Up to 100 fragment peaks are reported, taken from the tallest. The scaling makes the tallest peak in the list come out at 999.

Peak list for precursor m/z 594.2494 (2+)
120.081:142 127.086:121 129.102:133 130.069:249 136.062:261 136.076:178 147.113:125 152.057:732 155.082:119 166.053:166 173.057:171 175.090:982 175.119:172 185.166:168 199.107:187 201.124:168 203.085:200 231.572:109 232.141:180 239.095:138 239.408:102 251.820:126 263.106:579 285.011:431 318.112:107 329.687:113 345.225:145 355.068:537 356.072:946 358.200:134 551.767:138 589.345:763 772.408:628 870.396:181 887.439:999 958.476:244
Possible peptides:
1. MADGGS[+79.9663]PFLGR (99%)
Modifications: phosphorylation on S6; Formula: C47H75N14O18PS; Share of listed intensity explained: 47%; Order taken from the database: M1-A2, G4-S6, P7-F8
Peak annotations:
* 175.12 = y1
* 232.14 = y2
* 345.23 = y3
* 589.35 = y5
* 870.40 = y8
* 203.09 = b2
* 318.11 = b3
* 329.69 = y6-98(2+)
* 358.20 = y7-98(2+)
* 772.41 = y8-98
* 887.44 = y9-98
* 958.48 = y10-98
* 175.09 = a2
* 173.06 = int(DG)
* 120.08 = immonium F

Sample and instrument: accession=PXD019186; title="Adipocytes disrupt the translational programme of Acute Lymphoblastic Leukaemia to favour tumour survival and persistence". Biological source: Homo sapiens. Sample details: strain: Nalm-6; material: leukaemia cells isolated from co-culture; health: acute lymphoblastic leukaemia; medium: RPMI 1640 with 10% FBS; extract: phosphopeptides (TiO2 enrichment). Proteins were proteolysed with trypsin. Acquired on Q Exactive with HCD.